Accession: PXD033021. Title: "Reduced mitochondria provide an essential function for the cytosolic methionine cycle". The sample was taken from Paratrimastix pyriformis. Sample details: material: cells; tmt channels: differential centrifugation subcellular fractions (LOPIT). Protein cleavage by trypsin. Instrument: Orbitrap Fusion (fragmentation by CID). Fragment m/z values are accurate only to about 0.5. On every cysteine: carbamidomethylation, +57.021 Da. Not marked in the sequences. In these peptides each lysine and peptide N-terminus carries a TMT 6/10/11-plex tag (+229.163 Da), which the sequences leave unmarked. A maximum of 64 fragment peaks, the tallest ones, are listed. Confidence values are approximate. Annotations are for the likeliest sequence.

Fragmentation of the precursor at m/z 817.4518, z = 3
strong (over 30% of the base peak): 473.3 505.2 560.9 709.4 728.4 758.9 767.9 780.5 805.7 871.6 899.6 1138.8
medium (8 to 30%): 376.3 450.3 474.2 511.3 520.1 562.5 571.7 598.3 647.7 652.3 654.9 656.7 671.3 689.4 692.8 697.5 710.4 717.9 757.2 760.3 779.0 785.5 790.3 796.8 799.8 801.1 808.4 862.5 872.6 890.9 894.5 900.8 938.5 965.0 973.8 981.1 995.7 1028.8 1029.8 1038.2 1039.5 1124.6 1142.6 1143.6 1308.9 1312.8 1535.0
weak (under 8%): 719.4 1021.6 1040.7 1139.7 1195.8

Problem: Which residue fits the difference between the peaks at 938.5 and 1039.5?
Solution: The gap comes to 101.0. The residue that fits is threonine (T), residue mass 101.0.

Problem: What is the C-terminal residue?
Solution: That is lysine (K).

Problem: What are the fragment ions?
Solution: b16++ at 871.6 | y4 at 709.4 | y2 at 505.2 | b10 at 1138.8 | y5 at 780.5 | b10-H2O++ at 560.9 | b6 or b13++ at 728.4 | y1 at 376.3 | y6 at 894.5 | b19++ at 1038.2 | b18++ at 973.8 | y3 at 652.3 | y7 at 995.7 | b11++ at 598.3 | b14++ at 779.0 | b8 at 938.5 | b12 at 1308.9 | y10 at 1312.8 | b9 at 1039.5 | b5 at 671.3 | y8 at 1142.6 | y10++ at 656.7 | b12++ at 654.9 | y15++ or b17-H2O++ at 890.9 | y8-H2O at 1124.6 | y12++ at 757.2 | y11-H2O++ at 697.5 | b11 at 1195.8 | b9-H2O at 1021.6 | b9 isotope at 1040.7 | b13-H2O++ at 719.4 | b10 isotope at 1139.7

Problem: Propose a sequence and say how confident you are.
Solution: LGAAEGPLTVGIM[Oxidation]TNAGFEK
Assignment confidence: 0.99

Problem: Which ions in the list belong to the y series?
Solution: y1, y2, y3, y4, y5, y6, y7, y8, y10 and y12.

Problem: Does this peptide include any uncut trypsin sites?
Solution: Missed cleavages: none.

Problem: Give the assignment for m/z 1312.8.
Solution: The m/z 1312.8 peak is y10, meaning the last 10 residues (GIMTNAGFEK), charge 1+.